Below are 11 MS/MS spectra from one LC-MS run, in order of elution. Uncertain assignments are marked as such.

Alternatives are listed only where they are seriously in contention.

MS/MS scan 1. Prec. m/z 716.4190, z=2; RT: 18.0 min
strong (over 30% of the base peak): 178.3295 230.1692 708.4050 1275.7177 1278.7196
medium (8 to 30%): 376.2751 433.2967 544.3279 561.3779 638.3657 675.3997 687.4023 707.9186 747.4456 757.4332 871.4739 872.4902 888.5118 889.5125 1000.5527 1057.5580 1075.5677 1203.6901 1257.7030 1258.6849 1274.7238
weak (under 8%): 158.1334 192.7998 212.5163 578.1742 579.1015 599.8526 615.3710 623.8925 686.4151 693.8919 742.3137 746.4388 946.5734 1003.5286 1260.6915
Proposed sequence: K[TMT6plex]ADAAANQGK[TMT6plex] [55%] or [TMT6plex]-KADAAANQGK[TMT6plex] [40%]
Organism: Homo sapiens
Neutral mass: 1430.823 Da
Ion assignments (best match): 376.2751 (y1) | 433.2967 (y2) | 675.3997 (y4) | 746.4388 (y5) | 888.5118 (y7) | 1003.5286 (y8) | 544.3279 (b3) | 615.3710 (b4) | 686.4151 (b5) | 757.4332 (b6) | 871.4739 (b7) | 1057.5580 (y9-NH3) | 707.9186 (precursor-NH3++) | 230.1692 (tag ion)

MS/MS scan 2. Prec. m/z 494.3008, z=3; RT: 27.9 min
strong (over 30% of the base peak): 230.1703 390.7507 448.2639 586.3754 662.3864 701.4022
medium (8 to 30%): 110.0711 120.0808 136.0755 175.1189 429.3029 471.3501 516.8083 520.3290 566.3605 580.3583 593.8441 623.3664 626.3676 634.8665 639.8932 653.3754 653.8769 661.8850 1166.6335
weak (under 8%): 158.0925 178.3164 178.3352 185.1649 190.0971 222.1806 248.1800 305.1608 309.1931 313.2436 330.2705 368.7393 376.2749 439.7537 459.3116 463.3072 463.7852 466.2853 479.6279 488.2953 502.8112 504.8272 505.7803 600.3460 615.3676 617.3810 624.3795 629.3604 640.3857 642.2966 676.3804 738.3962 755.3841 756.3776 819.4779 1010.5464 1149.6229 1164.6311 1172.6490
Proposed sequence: K[TMT6plex]LDDTK[TMT6plex]FR [65%] or [TMT6plex]-KLDDTK[TMT6plex]FR [5%]
Neutral mass: 1479.881 Da
Ion assignments (best match): 175.1189 (y1) | 390.7507 (y4++) | 448.2639 (y5++) | 1010.5464 (y6) | 505.7803 (y6++) | 471.3501 (b2) | 586.3754 (b3) | 701.4022 (b4) | 580.3583 (b6++) | 158.0925 (y1-NH3) | 305.1608 (y2-NH3) | 439.7537 (y5-NH3++) | 330.2705 (a1) | 488.2953 (precursor-H2O+++) | 120.0808 (Imm-F) | 230.1703 (tag ion)

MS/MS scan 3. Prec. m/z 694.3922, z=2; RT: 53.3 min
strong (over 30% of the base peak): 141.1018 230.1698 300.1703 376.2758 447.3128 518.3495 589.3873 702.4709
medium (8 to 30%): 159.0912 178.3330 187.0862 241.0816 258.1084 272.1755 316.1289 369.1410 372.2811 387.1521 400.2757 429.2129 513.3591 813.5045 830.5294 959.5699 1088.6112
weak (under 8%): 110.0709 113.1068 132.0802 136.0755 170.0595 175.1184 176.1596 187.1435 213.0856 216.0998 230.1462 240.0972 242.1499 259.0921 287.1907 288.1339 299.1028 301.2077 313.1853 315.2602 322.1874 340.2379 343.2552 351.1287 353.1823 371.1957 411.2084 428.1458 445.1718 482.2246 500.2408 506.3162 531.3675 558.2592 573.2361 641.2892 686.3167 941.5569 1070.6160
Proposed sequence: LWEEQLAAAK[TMT6plex] [99%]
Modifications: a TMT 6/10/11-plex tag on K10
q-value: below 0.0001
Organism: Homo sapiens
Neutral mass: 1386.770 Da
Ion assignments: 376.2758 (y1) | 447.3128 (y2) | 518.3495 (y3) | 589.3873 (y4) | 702.4709 (y5) | 830.5294 (y6) | 959.5699 (y7) | 1088.6112 (y8) | 300.1703 (b2) | 429.2129 (b3) | 558.2592 (b4) | 686.3167 (b5) | 813.5045 (y6-NH3) | 941.5569 (y7-H2O) | 272.1755 (a2) | 240.0972 (internal EQ-H2O) | 241.0816 (internal EE-H2O) | 242.1499 (internal QL) | 258.1084 (internal EQ) | 259.0921 (internal EE) | 288.1339 (internal WE-CO) | 313.1853 (internal QLA) | 316.1289 (internal WE) | 369.1410 (internal EEQ-H2O) | 387.1521 (internal EEQ) | 445.1718 (internal WEE) | 159.0912 (Imm-W) | 230.1698 (tag ion)

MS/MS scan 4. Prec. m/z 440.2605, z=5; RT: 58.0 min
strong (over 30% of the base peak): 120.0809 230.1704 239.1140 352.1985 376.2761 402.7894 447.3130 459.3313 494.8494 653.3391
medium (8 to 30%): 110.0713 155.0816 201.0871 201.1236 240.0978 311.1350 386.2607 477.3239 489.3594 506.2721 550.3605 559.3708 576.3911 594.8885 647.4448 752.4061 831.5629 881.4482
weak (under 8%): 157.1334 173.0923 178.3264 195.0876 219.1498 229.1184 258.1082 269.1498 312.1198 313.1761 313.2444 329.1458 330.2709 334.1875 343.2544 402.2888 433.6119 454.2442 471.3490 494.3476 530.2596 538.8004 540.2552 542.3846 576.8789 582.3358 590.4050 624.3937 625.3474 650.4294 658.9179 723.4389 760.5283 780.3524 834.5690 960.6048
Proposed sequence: THLPGFVEQAEALK[TMT6plex]AK[TMT6plex] [99%]
Modifications: a TMT 6/10/11-plex tag on K14 and a TMT 6/10/11-plex tag on K16
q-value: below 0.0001
Organism: Homo sapiens
Neutral mass: 2196.266 Da
Ion assignments: 376.2761 (y1) | 447.3130 (y2) | 402.7894 (y3++) | 459.3313 (y4++) | 494.8494 (y5++) | 559.3708 (y6++) | 594.8885 (y7++) | 658.9179 (y8++) | 723.4389 (y9++) | 239.1140 (b2) | 352.1985 (b3) | 506.2721 (b5) | 653.3391 (b6) | 752.4061 (b7) | 881.4482 (b8) | 550.3605 (y6-H2O++) | 334.1875 (b3-H2O) | 625.3474 (a6) | 155.0816 (internal PG) | 173.0923 (internal AE-CO) | 201.0871 (internal AE) | 201.1236 (internal VE-CO) | 229.1184 (internal VE) | 240.0978 (internal EQ-H2O) | 258.1082 (internal EQ) | 311.1350 (internal EQA-H2O) | 329.1458 (internal EQA) | 471.3490 (internal LK[TMT6plex]) | 530.2596 (internal PGFVE) | 542.3846 (internal ALK[TMT6plex]) | 110.0713 (Imm-H) | 120.0809 (Imm-F) | 230.1704 (tag ion)

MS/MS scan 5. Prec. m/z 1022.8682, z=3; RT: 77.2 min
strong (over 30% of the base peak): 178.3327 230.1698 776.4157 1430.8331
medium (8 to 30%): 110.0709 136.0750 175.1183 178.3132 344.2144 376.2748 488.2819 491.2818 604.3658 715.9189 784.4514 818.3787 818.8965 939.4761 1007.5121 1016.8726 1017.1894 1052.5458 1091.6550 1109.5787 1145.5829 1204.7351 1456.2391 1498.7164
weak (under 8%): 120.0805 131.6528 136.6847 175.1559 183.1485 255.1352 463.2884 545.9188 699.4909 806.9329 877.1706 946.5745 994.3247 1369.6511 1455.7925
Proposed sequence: [TMT6plex]-NFIGDYIGMEEHPELQQFVGK[TMT6plex]R isolated at M+1 [99%]
Modifications: a TMT 6/10/11-plex tag on the N-terminus and a TMT 6/10/11-plex tag on K21
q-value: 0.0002
Organism: Homo sapiens
Neutral mass: 3065.583 Da (M+1 peak)
Ion assignments: 175.1183 (y1) | 1091.6550 (y7) | 1204.7351 (y8) | 1430.8331 (y10) | 715.9189 (y10++) | 784.4514 (y11++) | 1007.5121 (y15++) | 1145.5829 (y17++) | 344.2144 (b1) | 491.2818 (b2) | 604.3658 (b3) | 776.4157 (b5) | 939.4761 (b6) | 1052.5458 (b7) | 1109.5787 (b8) | 1369.6511 (b10) | 1498.7164 (b11) | 818.3787 (b12++) | 946.5745 (y6-NH3) | 463.2884 (a2) | 1016.8726 (precursor-NH3+++) | 110.0709 (Imm-H) | 120.0805 (Imm-F) | 136.0750 (Imm-Y) | 230.1698 (tag ion)

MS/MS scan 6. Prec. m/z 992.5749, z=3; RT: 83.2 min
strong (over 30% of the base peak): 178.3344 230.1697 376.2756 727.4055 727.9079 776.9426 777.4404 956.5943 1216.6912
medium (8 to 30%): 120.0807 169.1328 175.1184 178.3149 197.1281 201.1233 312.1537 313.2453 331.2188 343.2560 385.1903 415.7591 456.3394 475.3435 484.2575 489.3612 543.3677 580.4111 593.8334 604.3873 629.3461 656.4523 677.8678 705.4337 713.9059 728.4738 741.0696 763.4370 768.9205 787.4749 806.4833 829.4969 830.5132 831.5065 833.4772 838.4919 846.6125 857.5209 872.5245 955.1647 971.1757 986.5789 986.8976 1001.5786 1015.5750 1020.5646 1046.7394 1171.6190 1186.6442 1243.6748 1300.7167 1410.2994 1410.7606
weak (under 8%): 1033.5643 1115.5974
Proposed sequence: [TMT6plex]-LISLTDENALSGN[Deamidated]EELTVK[TMT6plex]IK[TMT6plex] [85%]
Modifications: a TMT 6/10/11-plex tag on the N-terminus, deamidation on N13, a TMT 6/10/11-plex tag on K19 and a TMT 6/10/11-plex tag on K21
Organism: Homo sapiens
Neutral mass: 2974.703 Da
Ion assignments: 376.2756 (y1) | 489.3612 (y2) | 846.6125 (y3) | 1046.7394 (y5) | 580.4111 (y6++) | 343.2560 (b1) | 456.3394 (b2) | 543.3677 (b3) | 656.4523 (b4) | 872.5245 (b6) | 1001.5786 (b7) | 1115.5974 (b8) | 1186.6442 (b9) | 1300.7167 (b20++) | 986.5789 (precursor-H2O+++) | 986.8976 (precursor-NH3+++) | 230.1697 (tag ion)

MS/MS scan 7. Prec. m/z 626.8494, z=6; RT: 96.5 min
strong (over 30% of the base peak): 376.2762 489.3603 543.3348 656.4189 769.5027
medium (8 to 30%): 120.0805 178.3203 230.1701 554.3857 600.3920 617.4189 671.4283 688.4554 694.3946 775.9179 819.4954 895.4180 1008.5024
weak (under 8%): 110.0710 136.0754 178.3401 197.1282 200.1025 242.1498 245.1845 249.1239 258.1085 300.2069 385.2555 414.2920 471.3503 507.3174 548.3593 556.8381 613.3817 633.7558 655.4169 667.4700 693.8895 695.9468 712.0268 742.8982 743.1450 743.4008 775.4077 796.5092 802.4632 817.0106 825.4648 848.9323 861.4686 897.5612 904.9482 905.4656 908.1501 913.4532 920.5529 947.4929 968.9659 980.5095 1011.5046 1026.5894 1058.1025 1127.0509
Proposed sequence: [TMT6plex]-AIELLQEFSDQHPENAAEIK[TMT6plex]LTMAQLK[TMT6plex] isolated at M+1 [95%]
Modifications: a TMT 6/10/11-plex tag on the N-terminus, a TMT 6/10/11-plex tag on K20 and a TMT 6/10/11-plex tag on K27
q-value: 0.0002
Organism: Homo sapiens
Neutral mass: 3755.053 Da (M+1 peak)
Ion assignments: 376.2762 (y1) | 489.3603 (y2) | 245.1845 (y2++) | 617.4189 (y3) | 688.4554 (y4) | 819.4954 (y5) | 920.5529 (y6) | 695.9468 (y8++) | 817.0106 (y10++) | 861.4686 (y19+++) | 414.2920 (b2) | 543.3348 (b3) | 656.4189 (b4) | 769.5027 (b5) | 897.5612 (b6) | 908.1501 (b20+++) | 471.3503 (y2-H2O) | 600.3920 (y3-NH3) | 671.4283 (y4-NH3) | 802.4632 (y5-NH3) | 200.1025 (internal AQ) | 242.1498 (internal LQ) | 258.1085 (internal QE) | 110.0710 (Imm-H) | 120.0805 (Imm-F) | 230.1701 (tag ion)

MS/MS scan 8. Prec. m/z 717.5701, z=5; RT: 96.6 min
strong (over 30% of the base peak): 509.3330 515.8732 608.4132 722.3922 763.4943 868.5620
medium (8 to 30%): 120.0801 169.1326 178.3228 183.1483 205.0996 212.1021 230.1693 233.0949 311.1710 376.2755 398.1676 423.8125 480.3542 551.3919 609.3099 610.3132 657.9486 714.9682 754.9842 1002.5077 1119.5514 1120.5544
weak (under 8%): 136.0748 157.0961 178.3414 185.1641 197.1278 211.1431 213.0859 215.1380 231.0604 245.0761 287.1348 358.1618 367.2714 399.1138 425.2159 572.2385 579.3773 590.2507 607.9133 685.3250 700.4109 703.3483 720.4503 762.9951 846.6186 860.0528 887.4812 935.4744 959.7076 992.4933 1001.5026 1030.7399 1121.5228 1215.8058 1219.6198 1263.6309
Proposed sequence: TMLEDLGMDDEGDDDPVPLPNVNAAILK[TMT6plex]K[TMT6plex] [90%]
Modifications: a TMT 6/10/11-plex tag on K28 and a TMT 6/10/11-plex tag on K29
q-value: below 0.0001
Organism: Homo sapiens
Neutral mass: 3582.814 Da
Ion assignments: 376.2755 (y1) | 367.2714 (y2++) | 846.6186 (y3) | 423.8125 (y3++) | 959.7076 (y4) | 480.3542 (y4++) | 1030.7399 (y5) | 515.8732 (y5++) | 551.3919 (y6++) | 608.4132 (y7++) | 657.9486 (y8++) | 714.9682 (y9++) | 763.4943 (y10++) | 509.3330 (y10+++) | 868.5620 (y12++) | 579.3773 (y12+++) | 233.0949 (b2) | 590.2507 (b5) | 754.9842 (y10-NH3++) | 860.0528 (y12-NH3++) | 572.2385 (b5-H2O) | 685.3250 (b6-H2O) | 205.0996 (a2) | 169.1326 (internal PV-CO) | 183.1483 (internal PL-CO) | 197.1278 (internal PV) | 211.1431 (internal PL) | 212.1021 (internal PN) | 213.0859 (internal DP) | 231.0604 (internal DD) | 245.0761 (internal ED) | 311.1710 (internal PNV) | 358.1618 (internal LED) | 425.2159 (internal PNVN) | 230.1693 (tag ion)

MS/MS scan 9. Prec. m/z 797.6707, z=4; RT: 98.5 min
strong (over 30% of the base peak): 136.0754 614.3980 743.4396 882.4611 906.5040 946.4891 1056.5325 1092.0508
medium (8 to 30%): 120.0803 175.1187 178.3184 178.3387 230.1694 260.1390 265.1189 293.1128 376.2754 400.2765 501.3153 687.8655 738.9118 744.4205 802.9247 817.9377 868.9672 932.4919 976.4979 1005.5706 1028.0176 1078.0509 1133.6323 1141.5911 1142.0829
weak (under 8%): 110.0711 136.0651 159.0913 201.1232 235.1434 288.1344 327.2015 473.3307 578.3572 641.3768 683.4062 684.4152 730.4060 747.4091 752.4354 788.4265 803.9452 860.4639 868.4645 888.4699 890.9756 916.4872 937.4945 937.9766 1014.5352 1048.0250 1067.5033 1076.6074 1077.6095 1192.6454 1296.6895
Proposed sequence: TWSEK[TMT6plex]DLRELFEQYGAVYEINVLR [99%]
Modifications: a TMT 6/10/11-plex tag on K5
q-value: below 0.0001
Organism: Homo sapiens
Neutral mass: 3186.654 Da
Ion assignments: 175.1187 (y1) | 501.3153 (y4) | 614.3980 (y5) | 743.4396 (y6) | 906.5040 (y7) | 1005.5706 (y8) | 1076.6074 (y9) | 1133.6323 (y10) | 1296.6895 (y11) | 288.1344 (b2) | 976.4979 (b6) | 687.8655 (b9++) | 817.9377 (b11++) | 882.4611 (b12++) | 946.4891 (b13++) | 1028.0176 (b14++) | 1056.5325 (b15++) | 1092.0508 (b16++) | 1141.5911 (b17++) | 937.9766 (b13-NH3++) | 1048.0250 (b15-NH3++) | 260.1390 (a2) | 265.1189 (internal YE-CO) | 293.1128 (internal YE) | 327.2015 (internal INV) | 120.0803 (Imm-F) | 136.0754 (Imm-Y) | 159.0913 (Imm-W) | 230.1694 (tag ion) | 1077.6095 (y9 iso1) | 1142.0829 (b17++ iso1)

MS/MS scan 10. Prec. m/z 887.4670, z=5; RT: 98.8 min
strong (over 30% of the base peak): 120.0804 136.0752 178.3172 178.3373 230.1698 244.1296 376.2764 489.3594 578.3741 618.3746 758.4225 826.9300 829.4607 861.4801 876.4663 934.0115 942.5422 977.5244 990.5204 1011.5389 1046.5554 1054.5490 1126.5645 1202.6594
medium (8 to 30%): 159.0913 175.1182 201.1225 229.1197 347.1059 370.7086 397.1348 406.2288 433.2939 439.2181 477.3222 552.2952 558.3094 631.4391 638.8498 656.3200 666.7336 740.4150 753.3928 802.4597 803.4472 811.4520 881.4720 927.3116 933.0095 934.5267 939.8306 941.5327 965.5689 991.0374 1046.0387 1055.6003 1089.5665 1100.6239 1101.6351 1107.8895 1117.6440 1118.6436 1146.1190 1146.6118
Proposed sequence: [TMT6plex]-AQELSALLGC[Carbamidomethyl]EVDADQVILSHSPMK[TMT6plex]LFSEYHEK[TMT6plex] isolated at M+1 [85%]
Modifications: a TMT 6/10/11-plex tag on the N-terminus, carbamidomethylation on C10, a TMT 6/10/11-plex tag on K25 and a TMT 6/10/11-plex tag on K33
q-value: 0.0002
Organism: Homo sapiens
Neutral mass: 4432.299 Da (M+1 peak)
Ion assignments: 376.2764 (y1) | 934.0115 (y11++) | 977.5244 (y12++) | 1046.0387 (y13++) | 1089.5665 (y14++) | 1146.1190 (y15++) | 1202.6594 (y16++) | 939.8306 (y20+++) | 1126.5645 (y25+++) | 558.3094 (b3) | 758.4225 (b5) | 829.4607 (b6) | 942.5422 (b7) | 876.4663 (y10-H2O++) | 740.4150 (b5-H2O) | 811.4520 (b6-H2O) | 120.0804 (Imm-F) | 136.0752 (Imm-Y) | 230.1698 (tag ion) | 1146.6118 (y15++ iso1)

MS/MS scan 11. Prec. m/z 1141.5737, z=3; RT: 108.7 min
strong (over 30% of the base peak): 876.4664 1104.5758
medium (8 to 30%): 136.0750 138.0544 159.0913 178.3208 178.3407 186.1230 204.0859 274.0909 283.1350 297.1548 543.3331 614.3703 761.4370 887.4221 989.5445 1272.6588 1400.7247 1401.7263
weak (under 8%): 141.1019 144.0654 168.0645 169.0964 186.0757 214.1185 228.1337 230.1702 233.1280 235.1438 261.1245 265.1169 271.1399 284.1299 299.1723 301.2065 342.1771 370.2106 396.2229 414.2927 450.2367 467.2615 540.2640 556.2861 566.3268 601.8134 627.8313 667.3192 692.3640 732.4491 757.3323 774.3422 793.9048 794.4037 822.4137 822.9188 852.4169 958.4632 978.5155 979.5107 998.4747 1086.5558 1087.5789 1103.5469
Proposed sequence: [TMT6plex]-ALEAFDLDPAQWGVNVQPYSGSPANLAVYT [90%]
Modifications: a TMT 6/10/11-plex tag on the N-terminus
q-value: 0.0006
Organism: Homo sapiens
Neutral mass: 3421.699 Da
Specificity: one end was not made by the enzyme
Ion assignments: 301.2065 (b1) | 414.2927 (b2) | 543.3331 (b3) | 614.3703 (b4) | 761.4370 (b5) | 876.4664 (b6) | 989.5445 (b7) | 1104.5758 (b8) | 1272.6588 (b10) | 1400.7247 (b11) | 265.1169 (y2-H2O) | 1086.5558 (b8-H2O) | 141.1019 (internal PA-CO) | 169.0964 (internal PA) | 186.1230 (internal VN-CO) | 214.1185 (internal VN) | 228.1337 (internal VQ) | 233.1280 (internal PY-CO) | 261.1245 (internal PY) | 271.1399 (internal GVN) | 297.1548 (internal PAQ) | 299.1723 (internal ANL) | 342.1771 (internal NVQ) | 370.2106 (internal GVNV) | 396.2229 (internal PANL) | 467.2615 (internal PANLA) | 566.3268 (internal PANLAV) | 136.0750 (Imm-Y) | 159.0913 (Imm-W) | 230.1702 (tag ion) | 1401.7263 (b11 iso1)

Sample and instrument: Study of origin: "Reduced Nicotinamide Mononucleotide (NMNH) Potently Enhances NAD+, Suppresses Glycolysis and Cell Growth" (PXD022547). Species: Homo sapiens. The sample: material: cultured cells. Digest: trypsin. Which instrument and fragmentation? Orbitrap Fusion Lumos and HCD.